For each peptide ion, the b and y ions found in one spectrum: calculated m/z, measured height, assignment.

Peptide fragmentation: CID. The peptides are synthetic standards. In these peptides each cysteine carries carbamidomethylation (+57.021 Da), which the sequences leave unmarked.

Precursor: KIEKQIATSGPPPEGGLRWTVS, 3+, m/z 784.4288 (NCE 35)
242.186, 2.2 [b2]
306.166, 1.1 [y3]
314.195, 1.2 [b5^2]
371.229, 5.1 [b3]
381.219, 0.6 [y6^2]
406.255, 1.0 [b7^2]
438.240, 1.3 [y8^2]
456.779, 1.8 [b8^2]
492.245, 3.2 [y4]
499.324, 4.5 [b4]
500.295, 3.8 [b9^2]
528.806, 2.3 [b10^2]
551.288, 7.2 [y10^2]
599.814, 31.7 [y11^2]
625.859, 8.0 [b12^2]
627.382, 4.4 [b5]
648.341, 100.0 [y12^2]
648.346, 100.0 [y5]
674.385, 8.8 [b13^2]
676.852, 11.9 [y13^2]
720.367, 15.6 [y14^2]
738.906, 11.9 [b14^2]
740.466, 21.6 [b6]
761.430, 8.1 [y6]
767.417, 23.9 [b15^2]
770.891, 6.0 [y15^2]
806.410, 5.2 [y16^2]
811.504, 9.1 [b7]
818.452, 5.9 [y7]
852.470, 6.9 [b17^2]
862.952, 5.3 [y17^2]
875.473, 14.5 [y8]
912.551, 9.2 [b8]
926.981, 3.1 [y18^2]
930.521, 11.3 [b18^2]
991.029, 5.7 [y19^2]
999.583, 10.7 [b9]
1004.516, 2.6 [y9]
1023.560, 7.7 [b19^2]
1055.550, 10.7 [y20^2]
1056.605, 39.0 [b10]
1074.084, 16.1 [b20^2]
1101.569, 24.6 [y10]
1112.092, 15.0 [y21^2]
1123.618, 6.7 [b21^2]
1153.658, 6.0 [b11]
1198.621, 28.1 [y11]
1250.710, 0.9 [b12]
1295.674, 6.4 [y12]
1347.763, 0.2 [b13]
1352.696, 3.6 [y13]
1439.728, 2.7 [y14]
1540.775, 1.0 [y15]

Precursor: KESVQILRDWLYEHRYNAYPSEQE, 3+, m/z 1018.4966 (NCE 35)
343.198, 0.1 [b6^2]
345.177, 1.9 [b3]
405.162, 1.9 [y3]
444.245, 1.4 [b4]
492.194, 2.7 [y4]
535.304, 2.1 [b9^2]
572.304, 12.5 [b5]
589.246, 100.0 [y5]
628.343, 2.4 [b10^2]
628.781, 2.4 [y10^2]
684.885, 10.1 [b11^2]
685.388, 10.1 [b6]
697.310, 6.9 [y11^2]
752.310, 27.5 [y6]
761.831, 1.7 [y12^2]
766.417, 7.0 [b12^2]
798.472, 2.0 [b7]
830.938, 6.4 [b13^2]
843.363, 4.3 [y13^2]
899.468, 21.0 [b14^2]
899.905, 21.0 [y14^2]
937.390, 4.1 [y8]
954.573, 7.6 [b8]
977.518, 26.0 [b15^2]
992.945, 23.1 [y15^2]
1050.458, 2.2 [y16^2]
1059.050, 15.4 [b16^2]
1069.600, 31.7 [b9]
1100.453, 3.6 [y9]
1116.071, 35.5 [b17^2]
1151.590, 78.3 [b18^2]
1185.051, 1.8 [y18^2]
1241.593, 6.5 [y19^2]
1255.679, 2.6 [b10]
1256.554, 11.0 [y10]
1355.156, 1.6 [y21^2]
1368.763, 4.7 [b11]
1389.685, 76.1 [b22^2]
1393.613, 9.8 [y11]
1398.672, 26.8 [y22^2]
1453.715, 3.9 [b23^2]
1463.194, 13.5 [y23^2]
1522.656, 3.2 [y12]
1531.827, 2.0 [b12]
1660.869, 5.5 [b13]
1685.719, 2.4 [y13]
1797.928, 0.5 [b14]
1798.803, 0.9 [y14]
1954.029, 0.1 [b15]
1984.882, 1.1 [y15]

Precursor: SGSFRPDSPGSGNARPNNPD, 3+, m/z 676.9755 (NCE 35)
231.098, 10.2 [y2]
232.093, 1.2 [b3]
268.135, 0.1 [b5^2]
345.140, 0.9 [y3]
356.672, 0.1 [y6^2]
374.175, 0.1 [b7^2]
379.161, 0.1 [b4]
392.191, 0.1 [y7^2]
417.691, 0.2 [b8^2]
449.212, 0.4 [y8^2]
459.183, 0.1 [y4]
466.217, 0.6 [b9^2]
477.723, 0.8 [y9^2]
494.728, 0.8 [b10^2]
521.239, 0.9 [y10^2]
535.262, 1.0 [b5]
538.244, 2.8 [b11^2]
549.750, 0.2 [y11^2]
556.236, 9.6 [y5]
566.755, 2.8 [b12^2]
598.276, 3.7 [y12^2]
623.776, 3.4 [b13^2]
641.792, 1.9 [y13^2]
659.295, 7.4 [b14^2]
699.306, 0.1 [y14^2]
712.337, 5.1 [y6]
737.345, 29.8 [b15^2]
747.342, 3.1 [b7]
747.832, 3.1 [y15^2]
783.374, 2.6 [y7]
785.871, 0.5 [b16^2]
825.883, 0.7 [y16^2]
834.374, 4.4 [b8]
842.893, 7.4 [b17^2]
897.417, 1.9 [y8]
899.914, 100.0 [b18^2]
931.427, 0.1 [b9]
942.933, 0.6 [y18^2]
948.441, 0.1 [b19^2]
954.439, 1.3 [y9]
971.444, 0.2 [y19^2]
988.448, 0.6 [b10]
1041.471, 0.3 [y10]
1075.480, 0.6 [b11]
1098.492, 0.3 [y11]
1132.502, 0.5 [b12]
1195.545, 0.1 [y12]
1246.545, 0.1 [b13]
1317.582, 0.1 [b14]

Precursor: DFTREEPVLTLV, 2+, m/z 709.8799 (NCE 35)
231.170, 6.9 [y2]
263.103, 0.1 [b2]
332.218, 9.6 [y3]
364.150, 0.3 [b3]
389.672, 0.1 [b6^2]
438.198, 0.3 [b7^2]
445.302, 6.0 [y4]
487.733, 1.0 [b8^2]
520.251, 1.6 [b4]
528.308, 1.1 [y9^2]
544.275, 7.9 [b9^2]
544.370, 7.9 [y5]
594.798, 55.8 [b10^2]
641.423, 21.3 [y6]
649.294, 1.6 [b5]
651.340, 100.0 [b11^2]
770.466, 1.1 [y7]
778.337, 24.2 [b6]
875.389, 0.8 [b7]
899.508, 0.5 [y8]
974.458, 22.6 [b8]
1055.609, 0.4 [y9]
1087.542, 43.5 [b9]
1156.657, 0.4 [y10]
1188.589, 28.7 [b10]
1301.674, 0.9 [b11]
1303.726, 0.1 [y11]

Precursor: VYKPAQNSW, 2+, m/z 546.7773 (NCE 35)
205.097, 19.4 [y1]
263.139, 17.5 [b2]
280.166, 1.8 [b5^2]
292.129, 10.8 [y2]
344.195, 1.5 [b6^2]
391.234, 16.4 [b3]
401.216, 2.3 [b7^2]
406.172, 4.6 [y3]
415.711, 4.8 [y7^2]
444.732, 13.7 [b8^2]
488.287, 8.4 [b4]
497.243, 9.5 [y8^2]
534.231, 10.3 [y4]
559.324, 3.8 [b5]
605.268, 3.2 [y5]
687.382, 9.5 [b6]
702.321, 100.0 [y6]
801.425, 5.9 [b7]
830.416, 44.0 [y7]
888.457, 48.0 [b8]
993.479, 2.9 [y8]